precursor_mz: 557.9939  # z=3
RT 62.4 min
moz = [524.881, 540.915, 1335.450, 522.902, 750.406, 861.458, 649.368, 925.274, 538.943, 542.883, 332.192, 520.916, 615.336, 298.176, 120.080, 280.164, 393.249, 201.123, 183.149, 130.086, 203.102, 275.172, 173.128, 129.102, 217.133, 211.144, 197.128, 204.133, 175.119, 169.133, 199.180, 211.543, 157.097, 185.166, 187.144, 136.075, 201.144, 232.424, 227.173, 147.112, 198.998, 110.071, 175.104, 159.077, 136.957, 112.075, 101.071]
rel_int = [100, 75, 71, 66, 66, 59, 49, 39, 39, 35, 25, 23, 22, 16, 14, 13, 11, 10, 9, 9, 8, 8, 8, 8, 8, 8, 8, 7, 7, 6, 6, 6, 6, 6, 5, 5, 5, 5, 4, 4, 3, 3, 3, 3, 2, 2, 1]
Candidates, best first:
- TTPIPVTIVTGFLGAGK - 90%
Chemical formula: C78H130N18O22
Monoisotopic mass: 1670.9607 Da
Mass error: -0.5 ppm
Intensity explained: 26%
Bonds covered: 7 of 16
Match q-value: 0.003
Residues the ladder does not order: P3-V9, G11-L13
Peaks accounted for: 147.112 (y1) | 204.133 (y2) | 275.172 (y3) | 332.192 (y4) | 649.368 (y7) | 750.406 (y8) | 203.102 (b2) | 129.102 (y1-H2O) | 130.086 (y1-NH3) | 175.104 (a2) | 280.164 (int PVT-H2O) | 298.176 (int PVT) | 120.080 (immonium F)

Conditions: The sample is from Polytomella sp. SAG 198.80. Sample conditions: strain: SAG 198.80; material: cells; medium: HAP medium with acetate (1 gC/L); time: exponential growth phase. Digestion enzyme: trypsin. Measured on Q Exactive HF.